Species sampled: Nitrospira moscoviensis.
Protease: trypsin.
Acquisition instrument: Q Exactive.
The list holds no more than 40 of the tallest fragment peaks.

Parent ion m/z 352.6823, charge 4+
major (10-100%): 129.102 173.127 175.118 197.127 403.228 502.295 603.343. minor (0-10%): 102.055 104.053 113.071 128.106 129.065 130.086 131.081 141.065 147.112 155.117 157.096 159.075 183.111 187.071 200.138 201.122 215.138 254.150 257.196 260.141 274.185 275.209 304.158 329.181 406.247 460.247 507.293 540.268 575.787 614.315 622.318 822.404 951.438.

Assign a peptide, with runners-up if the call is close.
TGVAKEEADTMKK (99%)

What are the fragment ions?
Imm-E 102.055
Imm-M 104.053
y1-18 129.102
y1-17 130.086
a2 131.081
b2-18 141.065
y1 147.112
b2 159.075
y4(2+) 254.150
y2-18 257.196
y2 275.209
b4 329.181
y3 406.247
y4 507.293
y9(2+) 540.268
y10(2+) 575.787
y5 622.318
y7 822.404
y8 951.438

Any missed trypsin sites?
The peptide has 2, after K5 and K12.